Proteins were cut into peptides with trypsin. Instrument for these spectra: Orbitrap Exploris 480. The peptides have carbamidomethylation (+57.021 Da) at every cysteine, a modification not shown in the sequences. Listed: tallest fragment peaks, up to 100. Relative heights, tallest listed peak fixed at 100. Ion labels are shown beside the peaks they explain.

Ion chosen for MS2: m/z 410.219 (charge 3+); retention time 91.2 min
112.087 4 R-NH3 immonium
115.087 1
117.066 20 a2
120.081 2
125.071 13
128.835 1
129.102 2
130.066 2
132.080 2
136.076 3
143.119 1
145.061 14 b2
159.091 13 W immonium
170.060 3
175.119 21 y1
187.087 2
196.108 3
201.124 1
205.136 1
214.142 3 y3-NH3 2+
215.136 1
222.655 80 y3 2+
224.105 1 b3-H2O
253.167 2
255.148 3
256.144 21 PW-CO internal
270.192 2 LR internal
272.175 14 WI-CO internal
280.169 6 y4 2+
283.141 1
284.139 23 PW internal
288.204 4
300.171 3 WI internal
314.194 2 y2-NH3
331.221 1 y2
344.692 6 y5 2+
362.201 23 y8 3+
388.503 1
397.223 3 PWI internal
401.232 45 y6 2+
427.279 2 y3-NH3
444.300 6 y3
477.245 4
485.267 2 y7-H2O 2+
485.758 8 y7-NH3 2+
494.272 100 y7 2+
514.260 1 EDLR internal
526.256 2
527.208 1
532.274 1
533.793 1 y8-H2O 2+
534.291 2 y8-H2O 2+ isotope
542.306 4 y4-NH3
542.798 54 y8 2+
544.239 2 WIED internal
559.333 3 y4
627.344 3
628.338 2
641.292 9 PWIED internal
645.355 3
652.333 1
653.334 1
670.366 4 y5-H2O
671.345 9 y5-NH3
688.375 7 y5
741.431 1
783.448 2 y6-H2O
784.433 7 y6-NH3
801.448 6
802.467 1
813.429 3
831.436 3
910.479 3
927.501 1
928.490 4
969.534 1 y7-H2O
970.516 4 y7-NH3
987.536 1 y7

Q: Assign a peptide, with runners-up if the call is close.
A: {"GSPWIEDLRR": 0.99}